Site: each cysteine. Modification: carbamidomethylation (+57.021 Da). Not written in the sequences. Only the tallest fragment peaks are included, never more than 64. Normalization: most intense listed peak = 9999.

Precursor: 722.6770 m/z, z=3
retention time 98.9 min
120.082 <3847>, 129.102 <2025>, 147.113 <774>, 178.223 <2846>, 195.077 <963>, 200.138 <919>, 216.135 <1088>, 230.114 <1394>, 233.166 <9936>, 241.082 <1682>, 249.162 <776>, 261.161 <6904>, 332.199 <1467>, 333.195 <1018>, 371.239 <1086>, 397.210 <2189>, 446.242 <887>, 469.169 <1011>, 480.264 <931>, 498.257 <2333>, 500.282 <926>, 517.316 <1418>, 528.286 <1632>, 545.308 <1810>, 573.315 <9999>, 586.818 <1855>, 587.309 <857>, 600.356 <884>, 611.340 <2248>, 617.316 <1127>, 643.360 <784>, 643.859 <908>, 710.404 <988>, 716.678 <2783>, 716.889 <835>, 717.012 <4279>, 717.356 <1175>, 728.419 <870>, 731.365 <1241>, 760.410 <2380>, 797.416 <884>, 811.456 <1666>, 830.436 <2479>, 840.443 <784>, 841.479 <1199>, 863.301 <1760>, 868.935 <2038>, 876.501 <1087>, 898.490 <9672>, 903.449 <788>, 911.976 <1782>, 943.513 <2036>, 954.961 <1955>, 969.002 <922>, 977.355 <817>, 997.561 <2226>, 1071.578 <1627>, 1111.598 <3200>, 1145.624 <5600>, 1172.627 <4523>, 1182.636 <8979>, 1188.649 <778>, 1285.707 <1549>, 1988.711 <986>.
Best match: QEGDGCSFITQLVNHFWK
Estimated probability: 0.99
Theoretical neutral mass: 2165.0000 Da
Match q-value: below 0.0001
From protein: E3 ubiquitin-protein ligase UBR4 (Ubr4, A2AN08)
Residues: 2611-2628
Observed mass: 2165.009 Da
What each peak is: y9 at 1172.627, p-NH3^3 at 717.012, imm. F at 120.082, p-H2O^3 at 716.678, y6 at 830.436, y12^2 at 760.410, y14^2 at 868.935, y7 at 943.513, y1-H2O at 129.102, y16^2 at 954.961, y9^2 at 586.818, b8-H2O at 863.301, b2-NH3 at 241.082, y8 at 1071.578, y10 at 1285.707, a2 at 230.114, y5 at 731.365, y4 at 617.316, y2 at 333.195, b5-H2O at 469.169, y3 at 480.264, y10^2 13C at 643.859, y11^2 at 716.889, y10^2 at 643.360, y1 at 147.113

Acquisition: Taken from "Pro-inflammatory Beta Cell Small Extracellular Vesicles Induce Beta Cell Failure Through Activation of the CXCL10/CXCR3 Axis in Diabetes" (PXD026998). Species of origin: Mus musculus. Conditions of this sample: strain: MIN6; material: small extracellular vesicles from beta cells; treatment: pro-inflammatory cytokines. Proteolytic enzyme: trypsin. MS/MS on Orbitrap Fusion Lumos, fragmentation by HCD.